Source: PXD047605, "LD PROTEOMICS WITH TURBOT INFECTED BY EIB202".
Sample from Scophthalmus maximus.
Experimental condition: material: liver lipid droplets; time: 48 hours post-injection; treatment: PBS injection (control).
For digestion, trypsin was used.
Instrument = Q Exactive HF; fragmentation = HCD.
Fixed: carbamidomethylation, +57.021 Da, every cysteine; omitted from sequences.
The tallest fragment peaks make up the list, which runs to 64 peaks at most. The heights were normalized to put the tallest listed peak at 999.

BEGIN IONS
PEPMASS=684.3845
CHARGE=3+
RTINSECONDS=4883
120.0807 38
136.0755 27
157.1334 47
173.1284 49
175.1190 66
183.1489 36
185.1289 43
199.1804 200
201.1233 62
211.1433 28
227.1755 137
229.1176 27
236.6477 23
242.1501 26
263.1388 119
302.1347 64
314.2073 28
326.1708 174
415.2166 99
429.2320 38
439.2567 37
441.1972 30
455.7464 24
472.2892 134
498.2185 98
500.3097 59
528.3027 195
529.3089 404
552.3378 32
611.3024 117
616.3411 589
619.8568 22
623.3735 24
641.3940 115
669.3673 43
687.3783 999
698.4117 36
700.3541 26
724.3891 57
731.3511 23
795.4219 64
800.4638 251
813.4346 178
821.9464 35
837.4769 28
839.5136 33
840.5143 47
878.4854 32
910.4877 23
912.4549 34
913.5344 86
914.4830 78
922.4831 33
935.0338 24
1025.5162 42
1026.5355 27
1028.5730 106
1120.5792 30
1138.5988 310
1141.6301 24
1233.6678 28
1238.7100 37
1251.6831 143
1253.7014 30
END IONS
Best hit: ILSDVIGDPLDLIASGPTVR
How sure: 99%
Could also be: none close
PTMs: none; Monoisotopic mass: 2050.1310 Da; Precursor mass error: +0.3 ppm; Observed mass: 2050.132 Da; Specificity: one end was not made by the enzyme; Residues the ladder does not order: I6-G7, P17-V19
Annotated peaks:
internal IA-28: 157.1334
internal LS-28: 173.1284
y1: 175.1190
internal PL-28: 183.1489
internal IA: 185.1289
a2: 199.1804
internal LS: 201.1233
internal PL: 211.1433
b2: 227.1755
internal LD: 229.1176
y4(2+): 236.6477
internal SDV: 302.1347
b3: 314.2073
internal DPL: 326.1708
internal LSDV: 415.2166
b4: 429.2320
internal PLDL: 439.2567
internal DPLD: 441.1972
y4: 472.2892
a5: 500.3097
b5: 528.3027
y5: 529.3089
internal PLDLI: 552.3378
y6: 616.3411
y12(2+): 619.8568
b6-18: 623.3735
y7-18: 669.3673
y7: 687.3783
b7: 698.4117
b8-18: 795.4219
y8: 800.4638
b8: 813.4346
b9: 910.4877
y10: 1028.5730
b11-18: 1120.5792
b11: 1138.5988
b12-18: 1233.6678
y12: 1238.7100
b12: 1251.6831